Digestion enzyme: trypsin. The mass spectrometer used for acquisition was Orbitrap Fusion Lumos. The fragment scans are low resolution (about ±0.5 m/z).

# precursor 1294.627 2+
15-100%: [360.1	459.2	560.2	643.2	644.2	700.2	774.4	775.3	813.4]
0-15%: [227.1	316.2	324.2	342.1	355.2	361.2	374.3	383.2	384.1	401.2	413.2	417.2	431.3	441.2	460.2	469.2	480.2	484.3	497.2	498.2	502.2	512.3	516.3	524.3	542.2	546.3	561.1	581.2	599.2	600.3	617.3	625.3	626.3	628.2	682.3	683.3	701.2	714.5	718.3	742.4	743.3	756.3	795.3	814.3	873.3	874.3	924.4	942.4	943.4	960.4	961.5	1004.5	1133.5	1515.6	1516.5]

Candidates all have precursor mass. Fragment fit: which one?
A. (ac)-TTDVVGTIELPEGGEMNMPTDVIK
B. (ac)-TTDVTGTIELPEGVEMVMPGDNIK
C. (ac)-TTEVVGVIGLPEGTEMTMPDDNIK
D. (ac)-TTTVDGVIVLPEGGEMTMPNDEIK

Best fit: B
Compare the matched b and y ions: 2 for A, 14 for B, 3 for C and 3 for D.

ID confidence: very strong
Fragment ions: 227.1 b2-H2O+ | 342.1 b3-H2O+ | 360.1 b3+ | 361.2 b3+ 13C | 374.3 y3+ | 431.3 a4+ | 441.2 b4-H2O+ | 459.2 b4+ | 460.2 b4+ 13C | 542.2 b5-H2O+ | 546.3 y5+ | 560.2 b5+ | 561.1 b5+ 13C | 599.2 b6-H2O+ | 617.3 b6+ | 625.3 y6-H2O+ | 643.2 y6+ | 644.2 y6+ 13C | 700.2 b7-H2O+ | 701.2 b7-H2O+ 13C | 718.3 b7+ | 756.3 y7-H2O+ | 774.4 y7+ | 775.3 y7+ 13C | 813.4 b8-H2O+ | 814.3 b8-H2O+ 13C | 873.3 y8+ | 874.3 y8+ 13C | 942.4 b9-H2O+ | 960.4 b9+ | 961.5 b9+ 13C | 1004.5 y9+ | 1133.5 y10+ | 1515.6 y14+